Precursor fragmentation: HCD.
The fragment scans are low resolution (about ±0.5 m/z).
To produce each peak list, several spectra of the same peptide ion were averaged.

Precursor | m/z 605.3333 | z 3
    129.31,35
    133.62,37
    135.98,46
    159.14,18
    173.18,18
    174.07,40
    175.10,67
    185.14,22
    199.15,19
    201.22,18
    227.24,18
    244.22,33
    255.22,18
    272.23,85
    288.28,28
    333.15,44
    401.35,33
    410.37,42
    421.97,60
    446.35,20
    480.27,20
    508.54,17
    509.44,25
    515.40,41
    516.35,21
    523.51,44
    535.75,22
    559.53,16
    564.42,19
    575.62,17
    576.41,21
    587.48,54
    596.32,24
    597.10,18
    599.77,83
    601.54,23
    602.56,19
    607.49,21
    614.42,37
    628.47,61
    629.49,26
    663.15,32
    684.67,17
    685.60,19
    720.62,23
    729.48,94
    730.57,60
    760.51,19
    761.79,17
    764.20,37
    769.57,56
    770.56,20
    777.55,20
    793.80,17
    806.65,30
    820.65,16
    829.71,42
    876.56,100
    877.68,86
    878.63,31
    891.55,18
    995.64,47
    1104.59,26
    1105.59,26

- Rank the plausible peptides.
  RAFAC[+57.0215]GRPEPLLASLR
Posterior probability: 0.99

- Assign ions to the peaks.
  129.31 is a1, 175.10 is y1, 288.28 is y2, 410.37 is b7^2, 446.35 is y4 or b4, 523.51 is b9^2, 559.53 is y5, 576.41 is y10^2, 628.47 is b11^2, 663.15 is b6, 720.62 is y13^2 or b13^2, 764.20 is b14^2, 769.57 is y7, 770.56 is y7+i, 793.80 is y14^2, 820.65 is b15^2 or y15-18^2, 829.71 is y15^2, 995.64 is y9

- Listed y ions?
  y1, y2, y5, y7, y9, y10, y14 and y15.

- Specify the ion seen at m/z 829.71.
  The signal at m/z 829.71 corresponds to y15^2, namely the last 15 residues (AFACGRPEPLLASLR), charge 2+.